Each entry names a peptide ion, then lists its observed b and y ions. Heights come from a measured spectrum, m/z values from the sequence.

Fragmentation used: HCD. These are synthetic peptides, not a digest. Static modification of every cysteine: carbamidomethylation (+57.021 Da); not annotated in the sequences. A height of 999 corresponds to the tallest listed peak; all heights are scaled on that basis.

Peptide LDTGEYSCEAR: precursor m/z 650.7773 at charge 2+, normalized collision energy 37
175.119 200 y1
229.118 460 b2
246.156 320 y2
375.199 40 y3
393.166 50 y6++
535.229 170 y4
622.261 679 y5
785.325 999 y6
914.367 300 y7
971.389 679 y8
1072.436 450 y9
1187.463 330 y10

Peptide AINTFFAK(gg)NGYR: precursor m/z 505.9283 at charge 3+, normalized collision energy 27
175.119 170 y1
185.128 699 b2
299.171 110 b3
376.196 190 y5++
395.204 290 y3
400.219 60 b4
411.714 180 y6++
485.249 360 y7++
509.247 729 y4
558.783 549 y8++
609.307 460 y9++
666.328 889 y10++
694.356 70 b6
751.385 569 y5
765.393 70 b7
822.422 879 y6
969.490 999 y7
1116.558 470 y8

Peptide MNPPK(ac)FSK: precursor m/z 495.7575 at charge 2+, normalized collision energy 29
147.113 60 y1
234.145 20 y2
246.091 260 b2
324.689 30 y5++
373.216 789 y6++
381.213 20 y3
430.237 20 y7++
551.319 40 y4
648.372 230 y5
745.424 999 y6
859.467 60 y7

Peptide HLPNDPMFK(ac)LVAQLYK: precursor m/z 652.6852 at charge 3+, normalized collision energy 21
147.113 230 y1
251.150 110 b2
310.176 320 y2
337.666 300 b6++
417.758 50 y7++
423.260 50 y3
476.721 110 b8++
502.811 180 y8++
551.319 170 y4
561.774 999 b9++
576.345 549 y9++
577.273 220 b5
618.316 829 b10++
622.356 569 y5
667.850 460 b11++
674.326 170 b6
690.391 160 y11++
703.368 270 b12++
721.424 869 y6
767.398 190 b13++
805.366 599 b7
823.940 430 b14++
834.508 819 y7
853.453 180 y14++
905.471 140 b15++
952.435 230 b8
1004.614 460 y8
1122.540 330 b9
1151.682 300 y9
1235.624 160 b10

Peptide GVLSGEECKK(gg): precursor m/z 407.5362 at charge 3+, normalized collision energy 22
157.097 240 b2
270.181 70 b3
339.666 10 y4++
357.213 30 b4
389.251 40 y2
404.187 60 y5++
432.698 250 y6++
476.214 769 y7++
532.756 999 y8++
549.281 120 y3
678.324 150 y4
807.367 50 y5
864.388 250 y6
951.420 170 y7

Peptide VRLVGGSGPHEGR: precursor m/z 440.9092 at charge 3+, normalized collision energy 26
175.119 80 y1
232.140 360 y2
249.625 260 y4++
256.177 130 b2
263.179 10 b5++
298.151 999 y5++
326.662 559 y6++
335.206 50 b7++
361.183 859 y3
363.716 50 b8++
369.261 80 b3
370.178 240 y7++
398.688 80 y8++
427.199 260 y9++
468.329 90 b4
476.733 170 y10++
480.772 300 b10++
498.242 769 y4
525.351 90 b5
533.275 260 y11++
545.294 230 b11++
573.804 80 b12++
582.372 320 b6
595.295 410 y5
611.326 60 y12++
652.316 140 y6
669.404 210 b7
726.426 939 b8
739.348 20 y7
796.370 10 y8
853.391 150 y9